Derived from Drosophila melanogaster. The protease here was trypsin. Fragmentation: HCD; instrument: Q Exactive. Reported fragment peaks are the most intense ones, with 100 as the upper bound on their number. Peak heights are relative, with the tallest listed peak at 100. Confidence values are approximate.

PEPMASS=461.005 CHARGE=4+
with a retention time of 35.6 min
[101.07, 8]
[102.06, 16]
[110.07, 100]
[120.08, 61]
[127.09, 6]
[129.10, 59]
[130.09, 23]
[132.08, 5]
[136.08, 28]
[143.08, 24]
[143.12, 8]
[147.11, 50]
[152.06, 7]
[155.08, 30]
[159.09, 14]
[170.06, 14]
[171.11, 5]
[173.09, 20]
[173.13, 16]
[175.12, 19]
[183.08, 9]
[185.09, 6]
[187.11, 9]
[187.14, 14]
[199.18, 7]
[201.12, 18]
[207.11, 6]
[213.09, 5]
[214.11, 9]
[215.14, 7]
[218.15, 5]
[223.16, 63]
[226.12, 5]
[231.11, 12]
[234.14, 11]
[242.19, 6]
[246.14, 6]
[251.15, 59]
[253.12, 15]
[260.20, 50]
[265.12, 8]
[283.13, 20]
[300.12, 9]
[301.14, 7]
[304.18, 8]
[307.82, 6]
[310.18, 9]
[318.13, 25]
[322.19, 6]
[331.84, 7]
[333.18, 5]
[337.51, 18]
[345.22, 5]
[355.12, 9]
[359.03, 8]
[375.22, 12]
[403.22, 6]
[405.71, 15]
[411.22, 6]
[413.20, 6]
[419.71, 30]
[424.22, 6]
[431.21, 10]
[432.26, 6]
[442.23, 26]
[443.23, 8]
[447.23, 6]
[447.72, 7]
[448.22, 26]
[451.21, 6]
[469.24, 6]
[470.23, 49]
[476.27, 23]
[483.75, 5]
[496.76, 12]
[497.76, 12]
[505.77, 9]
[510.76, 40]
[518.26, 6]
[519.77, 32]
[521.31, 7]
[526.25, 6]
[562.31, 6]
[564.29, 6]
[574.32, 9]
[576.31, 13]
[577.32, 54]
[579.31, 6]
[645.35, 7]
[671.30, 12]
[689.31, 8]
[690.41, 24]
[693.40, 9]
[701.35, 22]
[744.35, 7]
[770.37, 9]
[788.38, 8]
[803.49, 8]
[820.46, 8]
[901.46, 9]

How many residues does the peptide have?
17 residues long.

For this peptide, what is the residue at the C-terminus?
Lysine, i.e. K.

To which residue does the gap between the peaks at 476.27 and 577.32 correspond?
Subtraction gives 101.05, which matches the residue mass of threonine (T) (101.05).

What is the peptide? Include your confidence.
HIAGGQHHTVILTTDLK
Confidence: 0.99

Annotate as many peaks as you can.
  110.07 imm H
  223.16 a2
  251.15 b2
  129.10 y1-H2O
  577.32 y5
  260.20 y2
  147.11 y1
  470.23 b9++
  510.76 b10-H2O++
  519.77 b10++
  419.71 b8++
  318.13 TTD internal
  690.41 y6
  130.09 y1-NH3
  476.27 y4
  701.35 b7
  201.12 TV internal
  173.13 TV-CO internal
  187.14 LT-CO internal
  576.31 b11++
  375.22 y3
  431.21 LTTD internal
  300.12 TTD-H2O internal
  803.49 y7
  304.18 b3-H2O
  101.07 imm Q
  215.14 LT internal
  242.19 y2-H2O
  322.19 b3
  564.29 b6

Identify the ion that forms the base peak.
m/z 110.07: imm H, the immonium ion of histidine.

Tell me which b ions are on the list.
b2, b3, b6, b7, b8, b9, b10 and b11.

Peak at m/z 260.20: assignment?
m/z 260.20 = y2; the last 2 residues (LK), charge 1+.